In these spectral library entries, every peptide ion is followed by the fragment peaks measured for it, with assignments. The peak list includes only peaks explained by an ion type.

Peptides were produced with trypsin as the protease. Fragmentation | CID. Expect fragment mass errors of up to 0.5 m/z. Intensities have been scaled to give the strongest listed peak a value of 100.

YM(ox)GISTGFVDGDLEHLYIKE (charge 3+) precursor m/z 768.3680
-----
311.05  9 b2,
481.33  4 b4,
608.97  3 y10++,
666.31  3 y11++,
751.39  12 b14++,
802.57  3 y6,
818.22  13 y14++,
868.59  14 y15++,
912.19  54 y16++,
968.56  4 y17++,
997.28  100 y18++,
1078.74  14 b19++,
1331.75  4 y11
-----
Assignment confidence: 99%

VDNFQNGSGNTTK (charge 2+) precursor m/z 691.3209
-----
349.23  15 y3,
448.25  20 a4,
476.29  16 b4,
520.34  17 y5,
584.56  28 y11++,
587.50  14 b5-NH3,
604.48  18 b5,
605.43  8 b5 isotope,
607.39  14 y6,
664.42  88 y7,
682.65  93 p-H2O++,
701.32  11 b6-NH3,
718.49  14 b6,
778.52  100 y8,
779.48  32 y8 isotope,
845.54  15 b8-NH3,
889.53  25 y9-NH3,
906.55  43 y9,
907.59  20 y9 isotope,
1053.60  23 y10,
1054.65  18 y10 isotope,
1167.75  9 y11
-----
Assignment confidence: 99%